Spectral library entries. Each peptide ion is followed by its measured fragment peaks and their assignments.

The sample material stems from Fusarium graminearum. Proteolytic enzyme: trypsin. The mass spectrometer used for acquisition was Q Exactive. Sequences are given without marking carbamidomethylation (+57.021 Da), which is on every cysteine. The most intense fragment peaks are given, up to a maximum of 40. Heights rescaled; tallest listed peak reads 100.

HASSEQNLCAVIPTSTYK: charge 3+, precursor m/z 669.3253
171.113 5 internal-AV
209.104 12 b2
232.076 6 internal-CA
268.129 5
310.176 7 y2
331.144 14 internal-CAV
348.684 6 y6(2+)
365.157 5 b4-H2O
369.182 6
377.660 11 b7(2+)
383.168 6 b4
387.188 5 internal-PTST
411.225 6 y3
434.203 11 b8(2+)
460.202 5
468.714 8
498.256 11 y4
512.211 20 b5
514.225 5
529.237 5
550.249 5 internal-PTSTY
599.307 6 y5
640.270 24 b6
678.350 8 y6-H2O
696.358 100 y6
736.301 6 b7-H2O
737.286 8 b7-NH3
754.313 54 b7
809.441 32 y7
839.400 5 a8
867.397 21 b8
908.511 16 y8
936.414 5
979.550 23 y9
1027.430 5 b9
1081.446 5 b10-NH3
1098.469 15 b10
1139.579 15 y10
1197.528 7 b11
1198.548 5
Estimated confidence: 0.99

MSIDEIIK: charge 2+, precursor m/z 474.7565
70.066 19
72.082 57
84.082 16 imm K-NH3
86.097 77 imm L/I
102.056 11 imm E
104.047 6
104.054 100 imm M
110.072 20
120.081 54
127.087 9
129.103 29 y1-H2O
130.087 14 y1-NH3
136.076 13
146.064 19
147.113 27 y1
159.092 9
173.129 12
175.119 10
187.108 64
191.085 25 a2
191.119 16
201.124 15
215.103 8
219.080 11 b2
219.114 13
245.077 17
260.197 18 y2
294.124 8
310.178 9
358.161 20 internal-IDE
445.191 10 internal-SIDE
471.246 6 internal-IDEI
502.325 10 y4
513.320 16
558.278 7
584.353 15
617.356 18 y5
730.433 10 y6
731.425 14
817.469 23 y7
Estimated confidence: 0.99

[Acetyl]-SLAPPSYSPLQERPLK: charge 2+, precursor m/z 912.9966
129.103 1 y1-H2O
195.114 2 internal-PP
225.124 23 b2-H2O
243.134 17 b2
282.146 2 internal-PPS
314.172 15 b3
357.251 3 y3
417.214 2
427.201 2
435.189 2 internal-PSYS
445.209 3 internal-PPSY
490.802 1 y8(2+)
513.354 3 y4
514.231 2
532.243 6 internal-PPSYS
578.290 2
659.365 1 y11(2+)
692.369 12
699.372 1 y12-NH3(2+)
707.891 13 y12(2+)
741.415 2
747.412 6 y13-H2O(2+)
747.907 7 y13-NH3(2+)
756.416 100 y13(2+)
770.453 2 y6
791.933 3 y14(2+)
852.491 1
939.533 1
980.596 11 y8
1067.625 10 y9
1230.680 4 y10
1286.687 2
1317.722 4 y11
1318.706 2
1383.724 2
1384.750 2
1414.776 21 y12
1494.842 1
1511.825 36 y13
1582.832 2
Estimated confidence: 0.99

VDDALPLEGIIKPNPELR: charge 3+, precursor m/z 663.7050
143.118 8
169.097 10
175.120 12 y1
183.149 24 internal-LP-CO
187.072 12 internal-DA
187.108 16 a2
211.145 28 internal-LP
215.103 22 b2
231.062 8 internal-DD
288.204 20 y2
300.156 17 internal-DAL
302.099 45 internal-DDA
330.130 42 b3
340.188 20 internal-PLE
373.172 8 a4
397.211 29 internal-DALP
401.167 20 b4
415.184 16 internal-DDAL
482.298 22
510.295 29 internal-PLEGI
514.301 10 y4
568.847 11 y10(2+)
623.380 15 internal-PLEGII
633.364 24 y11(2+)
689.910 11 y12(2+)
690.407 13 y12(2+)+i
709.404 11
725.397 81 y6
738.435 100 y13(2+)
794.978 14 y14(2+)
830.996 7
853.495 42 y7
945.515 10 y17(2+)
966.574 58 y8
1079.649 7 y9
1136.677 29 y10
1265.749 18
1266.723 11
1475.847 18 y13
1477.879 8
Estimated confidence: 0.99